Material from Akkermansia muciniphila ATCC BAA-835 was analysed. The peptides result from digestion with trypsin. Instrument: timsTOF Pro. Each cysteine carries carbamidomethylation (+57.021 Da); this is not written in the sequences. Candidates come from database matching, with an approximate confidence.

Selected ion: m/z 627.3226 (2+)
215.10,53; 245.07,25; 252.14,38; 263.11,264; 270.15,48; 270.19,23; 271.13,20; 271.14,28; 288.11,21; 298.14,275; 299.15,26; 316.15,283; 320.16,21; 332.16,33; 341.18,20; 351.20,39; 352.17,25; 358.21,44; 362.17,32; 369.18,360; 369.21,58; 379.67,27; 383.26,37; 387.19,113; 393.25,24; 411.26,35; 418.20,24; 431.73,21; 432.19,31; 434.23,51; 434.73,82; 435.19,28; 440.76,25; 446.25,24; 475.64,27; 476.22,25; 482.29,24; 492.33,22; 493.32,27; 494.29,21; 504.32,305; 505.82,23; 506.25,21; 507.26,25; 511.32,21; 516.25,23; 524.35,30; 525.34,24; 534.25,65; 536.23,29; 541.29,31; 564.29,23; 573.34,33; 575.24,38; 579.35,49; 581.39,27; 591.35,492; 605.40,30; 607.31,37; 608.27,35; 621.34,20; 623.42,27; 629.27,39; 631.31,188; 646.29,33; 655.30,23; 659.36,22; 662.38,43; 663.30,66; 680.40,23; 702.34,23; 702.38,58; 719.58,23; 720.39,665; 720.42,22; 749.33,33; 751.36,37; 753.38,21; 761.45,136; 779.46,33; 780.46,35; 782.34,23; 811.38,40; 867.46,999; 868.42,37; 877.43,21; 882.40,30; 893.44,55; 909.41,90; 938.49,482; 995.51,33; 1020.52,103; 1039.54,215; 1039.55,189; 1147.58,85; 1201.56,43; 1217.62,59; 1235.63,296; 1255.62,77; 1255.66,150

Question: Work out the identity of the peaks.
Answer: 215.10 -> b2, 298.14 -> b3-H2O, 316.15 -> b3, 320.16 -> int. TAF, 332.16 -> int. SPF, 358.21 -> int. PFL, 369.18 -> b4-H2O, 387.19 -> b4, 434.23 -> y7(2+), 504.32 -> y4, 516.25 -> b5-H2O, 534.25 -> b5, 573.34 -> y5-H2O, 591.35 -> y5, 663.30 -> b6, 702.38 -> y6-H2O, 720.39 -> y6, 867.46 -> y7, 938.49 -> y8, 1039.55 -> y9

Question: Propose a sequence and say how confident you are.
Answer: DVTAFESPFLK [0.99]